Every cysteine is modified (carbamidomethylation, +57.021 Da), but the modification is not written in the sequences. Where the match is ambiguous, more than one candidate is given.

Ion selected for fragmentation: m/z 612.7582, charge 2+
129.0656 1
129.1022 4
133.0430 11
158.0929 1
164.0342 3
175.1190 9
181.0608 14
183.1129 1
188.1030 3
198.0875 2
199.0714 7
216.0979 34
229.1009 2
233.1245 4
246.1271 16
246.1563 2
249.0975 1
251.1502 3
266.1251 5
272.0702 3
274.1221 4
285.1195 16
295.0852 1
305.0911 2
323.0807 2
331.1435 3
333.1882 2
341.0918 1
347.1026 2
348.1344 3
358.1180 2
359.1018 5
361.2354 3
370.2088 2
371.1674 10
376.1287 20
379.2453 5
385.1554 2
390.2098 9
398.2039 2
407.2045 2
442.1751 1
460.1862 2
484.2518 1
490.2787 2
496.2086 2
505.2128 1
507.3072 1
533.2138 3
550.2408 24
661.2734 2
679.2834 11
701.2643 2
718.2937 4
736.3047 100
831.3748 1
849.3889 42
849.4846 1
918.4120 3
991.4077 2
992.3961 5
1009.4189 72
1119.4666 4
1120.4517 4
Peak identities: y1 175.12 | y2 246.16 | y3 333.19 | y4 390.21 | y5 550.24 | y6 679.28 | y7 736.30 | y8 849.39 | y9 1009.42 | y9(2+) 505.21 | b2 216.10 | b3 376.13 | y1-NH3 158.09 | y5-NH3 533.21 | y6-H2O 661.27 | y6-H2O(2+) 331.14 | y7-H2O 718.29 | y8-H2O 831.37 | y9-H2O 991.41 | y9-NH3 992.40 | y9-H2O(2+) 496.21 | y10-H2O 1119.47 | y10-NH3 1120.45 | b2-H2O 198.09 | b2-NH3 199.07 | b3-H2O 358.12 | b3-NH3 359.10 | a2 188.10 | a3 348.13 | internal-CL-CO 246.13 | internal-CL 274.12 | internal-CGS 305.09 | internal-GEC 347.10 | internal-CLGE 460.19 | imm(C(cam)) 133.04
Candidate: SQCLGECGSAR - very strong
Modified residues: only the fixed ones
Calculated mass: 1223.5023 Da
Precursor mass error: -0.4 ppm
Matched intensity: 81%
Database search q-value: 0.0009
Termini: one end was not made by the enzyme
Residues whose order the peaks leave open: S1-Q2

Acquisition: The sample comes from Caenorhabditis elegans. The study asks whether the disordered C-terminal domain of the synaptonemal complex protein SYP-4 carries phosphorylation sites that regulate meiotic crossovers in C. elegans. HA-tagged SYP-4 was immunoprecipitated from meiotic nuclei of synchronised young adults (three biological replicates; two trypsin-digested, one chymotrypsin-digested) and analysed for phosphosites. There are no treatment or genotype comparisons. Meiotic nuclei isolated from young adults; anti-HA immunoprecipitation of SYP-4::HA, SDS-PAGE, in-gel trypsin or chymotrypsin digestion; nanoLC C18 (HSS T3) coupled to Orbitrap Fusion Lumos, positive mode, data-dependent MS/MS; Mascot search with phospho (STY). Experimental condition: strain: syp-4::ha(ie29); gfp::cosa-1(meIs8); genotype: HA-tagged SYP-4, GFP-tagged COSA-1; material: meiotic nuclei from germline; time: young adult (48 hours after L1); medium: peptone-enriched nematode growth medium with E. coli OP50; treatment: bait: anti-HA antibody (SYP-4::HA); extract: anti-HA immunoprecipitation, in-gel digestion. Enzyme used for proteolysis: chymotrypsin.